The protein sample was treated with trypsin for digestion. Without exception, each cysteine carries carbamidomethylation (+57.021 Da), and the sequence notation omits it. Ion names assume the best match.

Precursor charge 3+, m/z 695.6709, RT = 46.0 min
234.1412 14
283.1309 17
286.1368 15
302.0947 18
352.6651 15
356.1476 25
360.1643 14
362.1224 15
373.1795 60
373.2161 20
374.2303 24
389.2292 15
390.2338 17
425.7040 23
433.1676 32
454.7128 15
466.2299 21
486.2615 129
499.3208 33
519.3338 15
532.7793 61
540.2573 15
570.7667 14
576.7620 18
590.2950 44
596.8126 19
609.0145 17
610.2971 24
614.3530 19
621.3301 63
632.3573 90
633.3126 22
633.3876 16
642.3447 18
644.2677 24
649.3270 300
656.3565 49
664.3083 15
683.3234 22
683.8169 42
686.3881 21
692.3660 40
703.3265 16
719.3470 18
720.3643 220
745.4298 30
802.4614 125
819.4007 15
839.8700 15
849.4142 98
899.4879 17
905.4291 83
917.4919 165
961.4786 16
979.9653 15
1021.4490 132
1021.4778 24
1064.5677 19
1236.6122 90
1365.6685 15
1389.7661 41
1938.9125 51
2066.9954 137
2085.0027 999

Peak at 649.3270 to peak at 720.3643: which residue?
It works out to 71.0373, which fits alanine (A) (residue mass 71.0371).

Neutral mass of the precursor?
Taking the proton mass 1.00728 off the m/z and then multiplying by 3 gives 2083.991 Da.

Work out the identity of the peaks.
632.3573,y5
745.4298,y6
802.4614,y7
917.4919,y8
1064.5677,y9
532.7793,y9^2+
590.2950,y10^2+
1236.6122,y11
1365.6685,y12
683.3234,y12^2+
373.1795,b3
486.2615,b4
649.3270,b5
720.3643,b6
849.4142,b7
1021.4490,b9
905.4291,b16^2+
1938.9125,b17
499.3208,y4-18
614.3530,y5-18
899.4879,y8-18
610.2971,y11-17^2+
356.1476,b3-17
703.3265,b6-17
839.8700,b15-18^2+
621.3301,a5
692.3660,a6
2085.0027,p
286.1368,int DGI
302.0947,int EGD

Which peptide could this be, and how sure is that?
RTDLYAEGDFDGIDKLEK - 99%

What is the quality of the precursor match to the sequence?
m/z (calc) = 695.6760; error = -7.4 ppm.

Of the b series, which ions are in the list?
b3, b4, b5, b6, b7, b9, b16 and b17.